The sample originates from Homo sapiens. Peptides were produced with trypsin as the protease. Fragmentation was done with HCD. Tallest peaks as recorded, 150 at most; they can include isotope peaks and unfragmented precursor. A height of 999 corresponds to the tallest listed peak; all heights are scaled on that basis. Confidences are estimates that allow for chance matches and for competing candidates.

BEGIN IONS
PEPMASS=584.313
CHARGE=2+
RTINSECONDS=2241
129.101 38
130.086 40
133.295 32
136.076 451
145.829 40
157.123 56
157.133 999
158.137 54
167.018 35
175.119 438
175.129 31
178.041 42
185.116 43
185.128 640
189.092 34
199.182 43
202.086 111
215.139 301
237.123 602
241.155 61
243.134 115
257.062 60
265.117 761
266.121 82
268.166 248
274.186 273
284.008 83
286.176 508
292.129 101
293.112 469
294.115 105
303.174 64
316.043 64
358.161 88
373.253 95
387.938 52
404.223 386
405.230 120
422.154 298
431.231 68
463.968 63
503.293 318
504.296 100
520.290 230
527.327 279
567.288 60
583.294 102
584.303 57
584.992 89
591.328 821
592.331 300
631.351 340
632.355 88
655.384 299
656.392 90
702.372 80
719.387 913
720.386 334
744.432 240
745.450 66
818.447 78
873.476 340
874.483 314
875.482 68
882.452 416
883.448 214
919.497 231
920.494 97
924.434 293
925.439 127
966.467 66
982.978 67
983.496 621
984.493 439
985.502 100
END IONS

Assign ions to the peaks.
175.119 [y1], 274.186 [y2], 373.253 [y3], 520.290 [y4], 591.328 [y5], 719.387 [y6], 882.452 [y7], 983.496 [y8], 185.128 [b2], 286.176 [b3], 527.327 [y5-CH4SO], 655.384 [y6-CH4SO], 818.447 [y7-CH4SO], 919.497 [y8-CH4SO], 966.467 [y8-NH3], 268.166 [b3-H2O], 431.231 [b4-H2O], 157.133 [a2], 215.139 [IT internal], 237.123 [TY-CO internal], 265.117 [TY internal], 292.129 [YQ internal], 136.076 [Y immonium], 158.137 [a2 13C], 266.121 [TY internal 13C], 592.331 [y5 13C], 656.392 [y6-CH4SO 13C], 720.386 [y6 13C], 883.448 [y7 13C], 920.494 [y8-CH4SO 13C], 984.493 [y8 13C], 985.502 [y8 13C2]

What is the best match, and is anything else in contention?
- AITYQAM[Oxidation]VVR (confidence 0.99)

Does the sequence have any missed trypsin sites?
Missed cleavages: none.

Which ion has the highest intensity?
The signal at m/z 157.133 is annotated a2: the first 2 residues (AI), charge 1+, minus CO.

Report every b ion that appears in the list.
b2 and b3.

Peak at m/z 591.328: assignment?
What appears at m/z 591.328 is y5, namely the last 5 residues (AMVVR), charge 1+.